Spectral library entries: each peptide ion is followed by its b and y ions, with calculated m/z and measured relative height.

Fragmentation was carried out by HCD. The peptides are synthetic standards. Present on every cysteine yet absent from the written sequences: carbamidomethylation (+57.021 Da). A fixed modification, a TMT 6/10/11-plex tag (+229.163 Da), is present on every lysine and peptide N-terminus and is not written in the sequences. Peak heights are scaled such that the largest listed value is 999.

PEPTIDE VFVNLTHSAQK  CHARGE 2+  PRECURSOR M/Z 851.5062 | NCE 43
- 329.239 : 999 = b1
- 376.276 : 410 = y1
- 476.307 : 839 = b2
- 504.334 : 240 = y2
- 575.375 : 579 = b3
- 662.403 : 400 = y4
- 689.418 : 659 = b4
- 799.462 : 250 = y5
- 802.502 : 280 = b5
- 900.510 : 120 = y6
- 903.550 : 190 = b6
- 1013.594 : 50 = y7
- 1040.609 : 40 = b7
- 1127.641 : 70 = b8
- 1198.678 : 30 = b9

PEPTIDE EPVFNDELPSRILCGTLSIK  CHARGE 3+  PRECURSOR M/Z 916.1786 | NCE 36
- 359.213 : 999 = b1
- 376.276 : 659 = y1
- 456.266 : 60 = b2
- 489.360 : 140 = y2
- 555.334 : 190 = b3
- 576.392 : 200 = y3
- 689.476 : 80 = y4
- 702.402 : 90 = b4
- 757.396 : 110 = b11++
- 787.469 : 180 = y12++
- 816.445 : 50 = b5
- 844.010 : 300 = y13++
- 847.545 : 120 = y6
- 908.532 : 500 = y14++
- 931.472 : 380 = b6
- 950.495 : 40 = b14++
- 966.045 : 50 = y15++
- 1007.576 : 200 = y7
- 1023.067 : 100 = y16++
- 1060.515 : 250 = b7
- 1096.601 : 230 = y17++
- 1120.660 : 120 = y8
- 1129.588 : 100 = b18++
- 1173.599 : 200 = b8
- 1194.661 : 919 = y19++

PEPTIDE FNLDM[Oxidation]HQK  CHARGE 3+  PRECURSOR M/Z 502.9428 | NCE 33
- 252.671 : 29 = y2++
- 321.200 : 811 = y3++
- 376.276 : 927 = y1
- 377.239 : 43 = b1
- 394.718 : 666 = y4++
- 452.231 : 29 = y5++
- 491.282 : 174 = b2
- 502.247 : 87 = b6++
- 504.334 : 999 = y2
- 565.795 : 14 = y7++
- 566.276 : 72 = b7++
- 604.366 : 87 = b3
- 641.393 : 130 = y3
- 719.393 : 724 = b4
- 866.428 : 116 = b5

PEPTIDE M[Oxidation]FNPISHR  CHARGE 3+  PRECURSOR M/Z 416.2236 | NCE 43
- 156.593 : 20 = y2++
- 175.119 : 849 = y1
- 256.651 : 20 = y4++
- 305.177 : 30 = y5++
- 312.178 : 120 = y2
- 377.206 : 869 = b1
- 399.210 : 999 = y3
- 512.294 : 290 = y4
- 524.274 : 210 = b2
- 609.347 : 290 = y5
- 638.317 : 270 = b3
- 735.370 : 10 = b4

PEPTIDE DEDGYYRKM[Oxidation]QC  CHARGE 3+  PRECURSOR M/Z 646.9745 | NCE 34
- 179.048 : 40 = y1
- 345.197 : 60 = b1
- 474.240 : 30 = b2
- 564.762 : 20 = b7++
- 589.267 : 220 = b3
- 646.288 : 60 = b4
- 647.318 : 999 = y7++
- 675.828 : 70 = y8++
- 809.352 : 40 = b5
- 811.400 : 10 = y4
- 972.415 : 10 = b6

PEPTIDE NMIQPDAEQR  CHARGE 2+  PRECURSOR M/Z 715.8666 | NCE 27
- 175.119 : 290 = y1
- 303.178 : 679 = y2
- 344.213 : 170 = b1
- 475.254 : 210 = b2
- 503.257 : 999 = y4
- 588.338 : 310 = b3
- 843.396 : 140 = y7
- 928.476 : 529 = b6
- 956.480 : 110 = y8
- 999.513 : 40 = b7
- 1087.520 : 80 = y9
- 1128.556 : 210 = b8
- 1256.614 : 60 = b9

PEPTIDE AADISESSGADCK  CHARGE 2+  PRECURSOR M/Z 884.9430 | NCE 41
- 301.207 : 250 = b1
- 372.244 : 170 = b2
- 376.276 : 130 = y1
- 487.271 : 999 = b3
- 536.306 : 569 = y2
- 600.355 : 180 = b4
- 651.333 : 110 = y3
- 687.387 : 140 = b5
- 722.370 : 40 = y4
- 779.392 : 110 = y5
- 816.430 : 130 = b6
- 866.424 : 90 = y6
- 903.462 : 70 = b7
- 953.456 : 120 = y7
- 990.494 : 30 = b8
- 1047.516 : 50 = b9
- 1082.499 : 50 = y8
- 1118.553 : 30 = b10
- 1169.531 : 110 = y9
- 1233.580 : 130 = b11
- 1282.615 : 100 = y10
- 1397.642 : 30 = y11
- 1468.679 : 30 = y12

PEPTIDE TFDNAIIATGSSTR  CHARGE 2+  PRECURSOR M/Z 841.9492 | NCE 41
- 175.119 : 669 = y1
- 276.167 : 130 = y2
- 331.218 : 589 = b1
- 363.199 : 100 = y3
- 450.231 : 60 = y4
- 478.286 : 160 = b2
- 507.252 : 150 = y5
- 593.313 : 909 = b3
- 608.300 : 130 = y6
- 679.337 : 300 = y7
- 707.356 : 589 = b4
- 778.393 : 999 = b5
- 792.421 : 240 = y8
- 891.477 : 529 = b6
- 905.505 : 140 = y9
- 976.542 : 130 = y10
- 1004.561 : 160 = b7
- 1075.599 : 60 = b8
- 1090.585 : 519 = y11
- 1205.612 : 100 = y12
- 1352.680 : 80 = y13
- 1508.779 : 30 = b13

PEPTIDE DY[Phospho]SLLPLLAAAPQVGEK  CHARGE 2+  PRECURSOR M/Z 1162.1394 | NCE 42
- 345.197 : 480 = b1
- 376.276 : 509 = y1
- 505.318 : 140 = y2
- 562.340 : 579 = y3
- 588.227 : 250 = b2
- 661.408 : 320 = y4
- 675.259 : 829 = b3
- 788.343 : 999 = b4
- 789.467 : 40 = y5
- 886.520 : 749 = y6
- 901.427 : 859 = b5
- 957.557 : 160 = y7
- 998.480 : 40 = b6
- 1028.594 : 80 = y8
- 1099.631 : 70 = y9
- 1111.564 : 100 = b7
- 1212.715 : 30 = y10
- 1224.648 : 40 = b8
- 1295.685 : 40 = b9
- 1366.722 : 10 = b10
- 1422.852 : 60 = y12